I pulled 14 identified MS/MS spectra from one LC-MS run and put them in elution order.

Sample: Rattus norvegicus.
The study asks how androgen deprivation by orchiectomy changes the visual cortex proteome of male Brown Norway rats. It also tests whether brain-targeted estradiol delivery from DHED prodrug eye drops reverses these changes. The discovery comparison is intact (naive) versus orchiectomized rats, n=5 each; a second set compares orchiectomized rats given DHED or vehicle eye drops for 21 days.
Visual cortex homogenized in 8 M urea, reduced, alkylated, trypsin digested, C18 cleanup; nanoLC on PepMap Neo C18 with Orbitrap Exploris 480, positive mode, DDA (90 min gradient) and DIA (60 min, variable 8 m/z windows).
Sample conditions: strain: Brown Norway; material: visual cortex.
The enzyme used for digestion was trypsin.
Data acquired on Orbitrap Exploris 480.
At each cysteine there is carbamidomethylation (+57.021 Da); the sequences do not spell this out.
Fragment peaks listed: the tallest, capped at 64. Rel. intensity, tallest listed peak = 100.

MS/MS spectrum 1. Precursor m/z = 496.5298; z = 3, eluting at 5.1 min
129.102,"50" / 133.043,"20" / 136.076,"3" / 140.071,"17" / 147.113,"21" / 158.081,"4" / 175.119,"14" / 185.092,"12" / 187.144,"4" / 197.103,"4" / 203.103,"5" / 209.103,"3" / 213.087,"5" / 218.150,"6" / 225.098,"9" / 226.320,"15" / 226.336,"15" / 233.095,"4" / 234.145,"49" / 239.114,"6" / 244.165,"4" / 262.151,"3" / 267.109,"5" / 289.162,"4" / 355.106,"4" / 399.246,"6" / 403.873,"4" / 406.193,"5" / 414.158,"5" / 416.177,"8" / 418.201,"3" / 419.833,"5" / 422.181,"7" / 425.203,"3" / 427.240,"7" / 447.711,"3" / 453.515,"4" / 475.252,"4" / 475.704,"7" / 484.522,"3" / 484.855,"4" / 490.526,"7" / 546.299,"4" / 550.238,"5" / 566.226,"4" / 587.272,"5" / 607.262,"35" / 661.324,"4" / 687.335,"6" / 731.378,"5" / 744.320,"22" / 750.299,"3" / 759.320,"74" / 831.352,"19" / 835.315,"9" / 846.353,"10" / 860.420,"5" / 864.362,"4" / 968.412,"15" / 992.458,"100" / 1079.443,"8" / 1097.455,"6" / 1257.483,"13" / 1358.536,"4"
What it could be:
  ETCEHSHGQCSR (0.99)
Precursor mass error: -0.1 ppm | Species: Rattus norvegicus
Peak identities: immonium C(cam) = 133.043; y1 = 175.119; a2 = 203.103; b2-18 = 213.087; y2 = 262.151; y4-17(2+) = 267.109; y7(2+) = 416.177; y10(3+) = 419.833; y3 = 422.181; y11(3+) = 453.515; y8-18(2+) = 475.704; p-18(3+) = 490.526; y4 = 550.238; y5 = 607.262; y6 = 744.320; y7 = 831.352; y8 = 968.412; y9-18 = 1079.443; y9 = 1097.455; y10 = 1257.483; y11 = 1358.536
Further peaks fit a co-eluting peptide: RGNVCGDSK, charge 2, m/z 496.73; its peaks: y1 = 147.113; y2 = 234.145; y4 = 406.193; b4 = 427.240; y5 = 566.226; b5 = 587.272; b7 = 759.320; b8 = 846.353

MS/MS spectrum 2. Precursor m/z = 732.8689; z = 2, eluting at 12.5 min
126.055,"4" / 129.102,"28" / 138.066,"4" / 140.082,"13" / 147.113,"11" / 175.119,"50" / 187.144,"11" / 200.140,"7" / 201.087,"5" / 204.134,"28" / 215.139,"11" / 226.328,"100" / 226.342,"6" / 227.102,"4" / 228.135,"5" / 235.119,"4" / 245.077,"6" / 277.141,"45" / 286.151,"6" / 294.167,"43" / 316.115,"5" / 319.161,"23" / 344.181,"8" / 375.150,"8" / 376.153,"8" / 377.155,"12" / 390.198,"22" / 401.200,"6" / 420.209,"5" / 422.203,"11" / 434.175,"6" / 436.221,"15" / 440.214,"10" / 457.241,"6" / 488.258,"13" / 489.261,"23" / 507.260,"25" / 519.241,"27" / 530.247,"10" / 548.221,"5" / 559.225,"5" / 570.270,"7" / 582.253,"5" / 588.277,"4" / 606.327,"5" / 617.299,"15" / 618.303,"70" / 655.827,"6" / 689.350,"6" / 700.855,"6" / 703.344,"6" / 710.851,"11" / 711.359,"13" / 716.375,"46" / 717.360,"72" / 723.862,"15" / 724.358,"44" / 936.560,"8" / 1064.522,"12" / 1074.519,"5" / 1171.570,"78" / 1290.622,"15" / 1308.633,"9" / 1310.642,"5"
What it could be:
  HRPTQAATSGGPER (0.90)
Precursor mass error: +0.2 ppm
Peak identities: y1 = 175.119; b2-17 = 277.141; y2-18 = 286.151; b2 = 294.167; y13-17(2+) = 655.827; p-18(2+) = 723.862; p-17(2+) = 724.358; b11 = 1064.522; y11 = 1074.519; y12 = 1171.570; b13 = 1290.622; y13-17 = 1310.642

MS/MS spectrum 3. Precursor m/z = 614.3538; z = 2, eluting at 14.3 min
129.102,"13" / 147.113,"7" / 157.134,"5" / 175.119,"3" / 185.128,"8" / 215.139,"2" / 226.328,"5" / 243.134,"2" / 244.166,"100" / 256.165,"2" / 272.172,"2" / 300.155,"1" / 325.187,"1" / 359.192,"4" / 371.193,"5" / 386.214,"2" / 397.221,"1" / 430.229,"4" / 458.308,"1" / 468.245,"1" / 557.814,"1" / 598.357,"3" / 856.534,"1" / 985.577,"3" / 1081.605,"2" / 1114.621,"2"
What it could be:
  IEETNRPLKK (0.90)
Precursor mass error: -4.3 ppm | Species: Rattus norvegicus
Peak identities: y1-18 = 129.102; y1 = 147.113; a2 = 215.139; b2 = 243.134; y9(2+) = 557.814; y7 = 856.534; y8 = 985.577; b9 = 1081.605; y9 = 1114.621

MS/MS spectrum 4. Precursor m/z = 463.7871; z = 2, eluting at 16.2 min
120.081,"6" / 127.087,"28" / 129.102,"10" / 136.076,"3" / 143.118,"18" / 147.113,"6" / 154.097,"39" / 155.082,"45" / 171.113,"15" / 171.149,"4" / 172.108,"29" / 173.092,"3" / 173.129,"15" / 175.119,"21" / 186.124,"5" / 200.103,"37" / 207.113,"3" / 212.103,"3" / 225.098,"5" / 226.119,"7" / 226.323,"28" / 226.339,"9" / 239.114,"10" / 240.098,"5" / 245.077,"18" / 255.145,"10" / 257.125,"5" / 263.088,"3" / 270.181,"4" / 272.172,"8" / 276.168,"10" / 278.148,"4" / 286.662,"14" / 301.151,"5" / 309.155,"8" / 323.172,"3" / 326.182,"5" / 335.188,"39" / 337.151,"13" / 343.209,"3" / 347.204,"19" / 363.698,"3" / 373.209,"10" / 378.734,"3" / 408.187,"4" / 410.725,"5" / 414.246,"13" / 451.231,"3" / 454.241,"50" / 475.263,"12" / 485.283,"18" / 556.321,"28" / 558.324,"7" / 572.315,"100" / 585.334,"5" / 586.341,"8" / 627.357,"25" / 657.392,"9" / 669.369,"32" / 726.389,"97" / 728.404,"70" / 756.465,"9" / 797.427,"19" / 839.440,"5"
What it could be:
  AVVVGKPEK (0.90)
Precursor mass error: -0.0 ppm | Species: Rattus norvegicus
Peak identities: y1-18 = 129.102; a2 = 143.118; y1 = 147.113; b2 = 171.113; b3 = 270.181; y3 = 373.209; y7(2+) = 378.734; y5 = 558.324; y6 = 657.392; y7 = 756.465
Further peaks fit a co-eluting peptide: QAGPPQATR, charge 2, m/z 463.25; its peaks: y1 = 175.119; b2 = 200.103; b3 = 257.125; y2 = 276.168; y3 = 347.204; b5 = 451.231; y4 = 475.263; y5 = 572.315; y6 = 669.369; y7 = 726.389; y8 = 797.427

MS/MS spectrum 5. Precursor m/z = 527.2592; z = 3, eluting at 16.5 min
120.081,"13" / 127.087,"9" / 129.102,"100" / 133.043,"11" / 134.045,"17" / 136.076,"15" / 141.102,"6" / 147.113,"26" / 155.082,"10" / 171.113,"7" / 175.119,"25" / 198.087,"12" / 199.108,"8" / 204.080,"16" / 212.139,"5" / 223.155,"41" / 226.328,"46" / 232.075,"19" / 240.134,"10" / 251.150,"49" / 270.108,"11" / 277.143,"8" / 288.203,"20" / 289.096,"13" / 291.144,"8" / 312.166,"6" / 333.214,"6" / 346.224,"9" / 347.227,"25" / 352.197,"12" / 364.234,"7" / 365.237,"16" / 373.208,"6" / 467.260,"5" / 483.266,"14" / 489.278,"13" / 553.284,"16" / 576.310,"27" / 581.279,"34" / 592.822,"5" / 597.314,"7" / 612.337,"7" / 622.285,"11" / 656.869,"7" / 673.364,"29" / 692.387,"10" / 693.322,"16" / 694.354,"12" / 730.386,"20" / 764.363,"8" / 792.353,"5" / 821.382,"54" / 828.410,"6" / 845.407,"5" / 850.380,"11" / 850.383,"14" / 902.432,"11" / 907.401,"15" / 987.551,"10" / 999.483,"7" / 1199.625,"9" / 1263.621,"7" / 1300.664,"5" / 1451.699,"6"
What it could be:
  HRESAPGDGPSTVNR (0.99)
Precursor mass error: +3.7 ppm | Species: Rattus norvegicus
Peak identities: y1 = 175.119; PGD internal = 270.108; b2-17 = 277.143; b5(2+) = 291.144; y4 = 489.278; a5 = 553.284; y5 = 576.310; b5 = 581.279; y6 = 673.364; y7 = 730.386; y8 = 845.407; b8 = 850.380; y9 = 902.432; b9 = 907.401; y10 = 999.483

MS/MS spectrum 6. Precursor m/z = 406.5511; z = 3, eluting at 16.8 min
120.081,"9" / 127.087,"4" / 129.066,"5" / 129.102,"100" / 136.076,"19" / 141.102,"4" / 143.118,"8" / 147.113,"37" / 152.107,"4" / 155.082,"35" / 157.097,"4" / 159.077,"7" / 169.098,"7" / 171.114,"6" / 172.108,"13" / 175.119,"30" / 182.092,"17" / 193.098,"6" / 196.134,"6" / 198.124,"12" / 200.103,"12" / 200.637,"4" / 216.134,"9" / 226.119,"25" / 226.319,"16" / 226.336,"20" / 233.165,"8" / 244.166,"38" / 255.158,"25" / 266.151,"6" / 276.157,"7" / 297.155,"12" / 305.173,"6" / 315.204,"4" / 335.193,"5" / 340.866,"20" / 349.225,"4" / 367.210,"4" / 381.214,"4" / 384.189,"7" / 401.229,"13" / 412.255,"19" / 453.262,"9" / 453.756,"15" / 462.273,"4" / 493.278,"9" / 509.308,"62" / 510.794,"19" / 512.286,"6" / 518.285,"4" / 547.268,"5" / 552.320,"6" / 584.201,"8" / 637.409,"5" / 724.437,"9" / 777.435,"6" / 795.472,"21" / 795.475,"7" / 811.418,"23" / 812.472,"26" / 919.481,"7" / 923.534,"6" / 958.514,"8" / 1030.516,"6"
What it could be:
  VAQADSKIEEK (0.90)
Precursor mass error: +1.3 ppm | Species: Rattus norvegicus
Peak identities: y1-18 = 129.102; a2 = 143.118; y1 = 147.113; b2 = 171.114; y2 = 276.157; y6(2+) = 367.210; y4 = 518.285; y8 = 919.481; y9-17 = 1030.516

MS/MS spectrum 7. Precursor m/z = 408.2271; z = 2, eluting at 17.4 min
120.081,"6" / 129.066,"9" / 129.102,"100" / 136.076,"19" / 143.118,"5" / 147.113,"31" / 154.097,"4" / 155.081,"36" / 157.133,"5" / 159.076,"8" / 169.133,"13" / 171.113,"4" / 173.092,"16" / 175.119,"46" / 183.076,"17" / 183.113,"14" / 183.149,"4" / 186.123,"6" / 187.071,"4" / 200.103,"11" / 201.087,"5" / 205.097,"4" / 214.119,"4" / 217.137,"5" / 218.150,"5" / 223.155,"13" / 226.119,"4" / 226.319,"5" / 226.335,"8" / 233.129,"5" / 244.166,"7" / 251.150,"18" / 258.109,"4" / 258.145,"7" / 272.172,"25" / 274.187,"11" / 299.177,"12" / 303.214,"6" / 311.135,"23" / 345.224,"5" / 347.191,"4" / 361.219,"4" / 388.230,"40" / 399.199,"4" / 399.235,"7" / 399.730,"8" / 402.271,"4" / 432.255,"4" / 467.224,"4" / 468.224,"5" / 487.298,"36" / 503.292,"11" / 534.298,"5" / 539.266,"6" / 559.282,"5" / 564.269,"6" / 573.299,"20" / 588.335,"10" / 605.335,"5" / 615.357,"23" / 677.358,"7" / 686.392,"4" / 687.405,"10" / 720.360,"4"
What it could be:
  EAGRGLGR (0.90)
  AEGNRLR (0.05)
The evidence is split between these peptides.
Precursor mass error: -1.6 ppm
Peak identities for the first candidate: a2 = 173.092; y1 = 175.119; b2-18 = 183.076; b2 = 201.087; b3 = 258.109; y3 = 345.224

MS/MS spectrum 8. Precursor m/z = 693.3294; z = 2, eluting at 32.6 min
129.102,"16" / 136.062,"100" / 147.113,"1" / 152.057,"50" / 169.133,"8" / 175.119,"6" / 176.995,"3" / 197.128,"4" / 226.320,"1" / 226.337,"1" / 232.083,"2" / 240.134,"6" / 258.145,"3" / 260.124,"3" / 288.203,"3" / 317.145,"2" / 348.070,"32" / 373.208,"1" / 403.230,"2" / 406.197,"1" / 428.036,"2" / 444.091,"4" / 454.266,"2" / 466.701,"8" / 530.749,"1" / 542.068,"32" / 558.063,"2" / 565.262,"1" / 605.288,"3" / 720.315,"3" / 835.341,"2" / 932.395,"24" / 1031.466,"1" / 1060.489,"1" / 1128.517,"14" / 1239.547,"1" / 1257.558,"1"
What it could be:
  KEPVPDDSDLDR (0.99)
Precursor mass error: -2.0 ppm
Peak identities: y1 = 175.119; b2-18 = 240.134; b2 = 258.145; y3 = 403.230; b4 = 454.266; y8(2+) = 466.701; y5 = 605.288; y6 = 720.315; y7 = 835.341; y8 = 932.395; y9 = 1031.466; y10 = 1128.517; y11-18 = 1239.547; y11 = 1257.558

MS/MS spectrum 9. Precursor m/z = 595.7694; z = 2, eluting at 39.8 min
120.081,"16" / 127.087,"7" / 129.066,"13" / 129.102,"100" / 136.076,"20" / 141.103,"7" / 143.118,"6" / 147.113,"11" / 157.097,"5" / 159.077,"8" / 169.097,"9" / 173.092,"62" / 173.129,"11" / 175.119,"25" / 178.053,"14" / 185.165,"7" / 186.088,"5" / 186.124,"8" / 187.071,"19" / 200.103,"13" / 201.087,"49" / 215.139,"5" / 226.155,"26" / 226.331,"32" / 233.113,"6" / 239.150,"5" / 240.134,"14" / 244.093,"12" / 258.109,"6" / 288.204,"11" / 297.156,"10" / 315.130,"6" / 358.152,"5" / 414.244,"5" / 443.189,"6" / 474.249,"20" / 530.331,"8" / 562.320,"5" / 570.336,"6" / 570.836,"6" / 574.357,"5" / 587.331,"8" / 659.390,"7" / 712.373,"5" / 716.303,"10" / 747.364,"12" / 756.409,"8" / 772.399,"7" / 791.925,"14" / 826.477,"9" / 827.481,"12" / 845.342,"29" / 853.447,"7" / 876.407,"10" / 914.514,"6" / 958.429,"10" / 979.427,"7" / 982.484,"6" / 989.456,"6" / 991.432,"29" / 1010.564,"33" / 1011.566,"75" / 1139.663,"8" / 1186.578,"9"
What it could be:
  AQDECLPAMR (0.90)
Precursor mass error: +1.9 ppm | Species: Rattus norvegicus
Peak identities: y1 = 175.119; b2 = 200.103; b3 = 315.130; y4 = 474.249; y5 = 587.331; y6 = 747.364; y7 = 876.407; y8 = 991.432
Further peaks fit a co-eluting peptide: VDQSAVGFEYQGKTEK, charge 3, m/z 595.96; its peaks: y1 = 147.113; y5 = 562.320; y7 = 853.447; y8 = 982.484; y10 = 1186.578

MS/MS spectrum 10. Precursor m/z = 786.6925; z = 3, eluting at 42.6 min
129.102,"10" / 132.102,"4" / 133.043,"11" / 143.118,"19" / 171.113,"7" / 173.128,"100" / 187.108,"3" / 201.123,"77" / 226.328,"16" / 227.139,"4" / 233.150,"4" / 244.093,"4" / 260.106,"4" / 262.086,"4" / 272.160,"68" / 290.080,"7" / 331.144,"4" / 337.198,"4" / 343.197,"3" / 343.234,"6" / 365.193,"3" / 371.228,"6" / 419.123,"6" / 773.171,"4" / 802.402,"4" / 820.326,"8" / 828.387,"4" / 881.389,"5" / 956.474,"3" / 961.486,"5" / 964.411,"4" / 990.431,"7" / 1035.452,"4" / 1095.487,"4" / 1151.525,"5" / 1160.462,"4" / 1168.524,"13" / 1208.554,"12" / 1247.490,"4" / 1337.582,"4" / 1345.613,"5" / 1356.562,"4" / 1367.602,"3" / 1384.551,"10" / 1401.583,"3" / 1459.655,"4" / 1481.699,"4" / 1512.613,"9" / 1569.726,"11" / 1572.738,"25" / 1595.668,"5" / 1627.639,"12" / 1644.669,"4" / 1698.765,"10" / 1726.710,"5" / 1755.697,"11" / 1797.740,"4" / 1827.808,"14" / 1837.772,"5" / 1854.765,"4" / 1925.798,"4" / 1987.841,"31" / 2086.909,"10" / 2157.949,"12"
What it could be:
  SLAVCEESSARPGGESHQDQTL (0.90)
Precursor mass error: +0.1 ppm | Species: Rattus norvegicus
Peak identities: y1 = 132.102; immonium C(cam) = 133.043; AV-28 internal = 143.118; AV internal = 171.113; a2 = 173.128; b2 = 201.123; y2 = 233.150; QD internal = 244.093; VC internal = 260.106; CE-28 internal = 262.086; b3 = 272.160; CE internal = 290.080; AVC internal = 331.144; y3-18 = 343.197; a4 = 343.234; b4 = 371.228; CEE internal = 419.123; y7 = 828.387; b19-18(2+) = 990.431; y19-17(2+) = 1035.452; y11 = 1168.524; y15 = 1569.726; y16 = 1698.765; y17 = 1827.808; y18 = 1987.841; y19 = 2086.909; y20 = 2157.949

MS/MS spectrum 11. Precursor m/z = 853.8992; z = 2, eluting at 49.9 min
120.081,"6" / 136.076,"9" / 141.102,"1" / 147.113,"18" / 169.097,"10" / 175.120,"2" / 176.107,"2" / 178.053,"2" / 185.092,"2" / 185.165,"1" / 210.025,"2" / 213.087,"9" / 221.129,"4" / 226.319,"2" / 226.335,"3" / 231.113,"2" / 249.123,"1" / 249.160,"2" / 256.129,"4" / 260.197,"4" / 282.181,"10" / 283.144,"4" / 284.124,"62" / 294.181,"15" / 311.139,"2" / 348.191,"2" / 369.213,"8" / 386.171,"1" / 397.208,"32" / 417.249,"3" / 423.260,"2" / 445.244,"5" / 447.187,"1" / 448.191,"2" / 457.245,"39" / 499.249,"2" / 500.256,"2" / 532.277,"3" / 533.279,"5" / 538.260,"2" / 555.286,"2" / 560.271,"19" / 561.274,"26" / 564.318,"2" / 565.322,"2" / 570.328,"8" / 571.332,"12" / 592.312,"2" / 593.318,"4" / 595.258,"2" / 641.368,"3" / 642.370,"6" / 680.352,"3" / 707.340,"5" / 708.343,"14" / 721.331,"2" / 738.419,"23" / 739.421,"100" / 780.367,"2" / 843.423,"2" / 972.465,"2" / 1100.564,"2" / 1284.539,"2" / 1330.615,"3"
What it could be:
  FTQDDKEYQEYLK (0.90)
Precursor mass error: +0.2 ppm
Peak identities: immonium F = 120.081; immonium Y = 136.076; y1 = 147.113; a2 = 221.129; b2-18 = 231.113; b2 = 249.123; y2 = 260.197; y3 = 423.260; y11-17(2+) = 721.331; y12(2+) = 780.367; y6 = 843.423; y7 = 972.465; y8 = 1100.564; b10 = 1284.539; y10 = 1330.615

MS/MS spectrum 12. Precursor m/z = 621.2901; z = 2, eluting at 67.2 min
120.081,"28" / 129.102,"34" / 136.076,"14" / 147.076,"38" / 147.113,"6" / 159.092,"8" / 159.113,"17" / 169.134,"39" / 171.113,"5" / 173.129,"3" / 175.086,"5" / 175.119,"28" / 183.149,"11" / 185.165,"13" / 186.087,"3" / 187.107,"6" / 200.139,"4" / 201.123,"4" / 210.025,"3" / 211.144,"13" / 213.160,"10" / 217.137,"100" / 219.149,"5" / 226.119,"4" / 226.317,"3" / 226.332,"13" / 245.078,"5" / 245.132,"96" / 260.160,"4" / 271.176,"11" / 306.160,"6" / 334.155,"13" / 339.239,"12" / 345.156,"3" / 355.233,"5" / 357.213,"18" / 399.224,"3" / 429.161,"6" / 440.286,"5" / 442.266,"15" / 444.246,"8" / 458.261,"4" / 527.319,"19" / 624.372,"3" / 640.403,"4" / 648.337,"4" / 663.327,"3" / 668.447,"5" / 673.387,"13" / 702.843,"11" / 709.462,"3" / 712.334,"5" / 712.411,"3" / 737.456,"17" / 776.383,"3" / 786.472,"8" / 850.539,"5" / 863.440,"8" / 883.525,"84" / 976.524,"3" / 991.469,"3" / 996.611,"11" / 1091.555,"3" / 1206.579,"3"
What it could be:
  SVDEVFGDVM[Oxidation]K (0.90)
Precursor mass error: +0.9 ppm | Species: Rattus norvegicus
Peak identities: immonium F = 120.081; y1-18 = 129.102; y1 = 147.113; a2 = 159.113; b2 = 187.107; y6-64 = 648.337; y6 = 712.334; y9-64 = 991.469
Further peaks fit a co-eluting peptide: IMIPLKTSPLQ, charge 2, m/z 620.87; its peaks: y1 = 147.076; b2 = 245.132; y2 = 260.160; y3 = 357.213; y4 = 444.246; y6 = 673.387; y7 = 786.472; y8 = 883.525; y9 = 996.611

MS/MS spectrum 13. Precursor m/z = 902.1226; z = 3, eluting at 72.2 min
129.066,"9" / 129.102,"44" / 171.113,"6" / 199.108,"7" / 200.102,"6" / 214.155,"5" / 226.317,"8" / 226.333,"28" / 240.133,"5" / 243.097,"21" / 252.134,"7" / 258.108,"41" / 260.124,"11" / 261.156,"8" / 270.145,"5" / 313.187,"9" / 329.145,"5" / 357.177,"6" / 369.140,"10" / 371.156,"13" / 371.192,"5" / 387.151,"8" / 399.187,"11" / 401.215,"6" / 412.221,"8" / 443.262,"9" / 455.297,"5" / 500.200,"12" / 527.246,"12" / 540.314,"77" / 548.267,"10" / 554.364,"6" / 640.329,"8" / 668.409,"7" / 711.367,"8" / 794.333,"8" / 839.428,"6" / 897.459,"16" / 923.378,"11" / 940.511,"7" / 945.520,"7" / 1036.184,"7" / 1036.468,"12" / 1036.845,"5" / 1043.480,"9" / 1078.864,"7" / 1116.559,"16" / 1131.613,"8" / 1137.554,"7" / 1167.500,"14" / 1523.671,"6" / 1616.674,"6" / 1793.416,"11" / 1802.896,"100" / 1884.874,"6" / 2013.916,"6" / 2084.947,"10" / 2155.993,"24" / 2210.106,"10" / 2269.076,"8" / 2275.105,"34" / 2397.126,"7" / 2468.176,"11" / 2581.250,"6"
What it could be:
  KLNVVEQEKIDQLMIEMDGTENK (0.90)
Precursor mass error: +0.0 ppm
Peak identities: y1-18 = 129.102; y2 = 261.156; b4 = 455.297; y5 = 548.267; b5 = 554.364; y7 = 794.333; y8 = 923.378; b8 = 940.511; y9 = 1036.468; y10 = 1167.500; y13 = 1523.671

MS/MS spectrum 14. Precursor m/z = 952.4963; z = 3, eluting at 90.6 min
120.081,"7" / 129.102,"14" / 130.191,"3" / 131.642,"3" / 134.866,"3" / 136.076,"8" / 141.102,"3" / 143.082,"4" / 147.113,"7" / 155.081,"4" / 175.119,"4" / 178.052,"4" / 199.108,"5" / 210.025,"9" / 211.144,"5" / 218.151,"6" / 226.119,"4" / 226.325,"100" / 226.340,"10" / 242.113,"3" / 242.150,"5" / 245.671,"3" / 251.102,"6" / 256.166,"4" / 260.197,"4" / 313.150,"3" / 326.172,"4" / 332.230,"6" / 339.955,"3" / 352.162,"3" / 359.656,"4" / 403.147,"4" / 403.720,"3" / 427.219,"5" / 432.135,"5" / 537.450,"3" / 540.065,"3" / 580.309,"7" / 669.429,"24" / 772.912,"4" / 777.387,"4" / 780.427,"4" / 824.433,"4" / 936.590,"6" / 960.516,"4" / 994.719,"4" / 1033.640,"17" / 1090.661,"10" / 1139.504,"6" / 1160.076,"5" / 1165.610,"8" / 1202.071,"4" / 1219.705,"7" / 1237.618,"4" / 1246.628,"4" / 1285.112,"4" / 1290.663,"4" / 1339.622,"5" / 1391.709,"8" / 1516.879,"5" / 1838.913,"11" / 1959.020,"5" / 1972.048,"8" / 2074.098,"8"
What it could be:
  DGGDSQPQSPAVLSPTVEGPPGIPLLQAK (0.90)
Precursor mass error: -1.5 ppm | Species: Rattus norvegicus
Peak identities: y1-18 = 129.102; y1 = 147.113; y2 = 218.151; SQP internal = 313.150; PTVE internal = 427.219; b5 = 432.135; PQSPAV internal = 580.309; y6 = 669.429; y9 = 936.590; y10 = 1033.640; y11 = 1090.661; b12 = 1139.504; y12 = 1219.705; b14 = 1339.622; y15 = 1516.879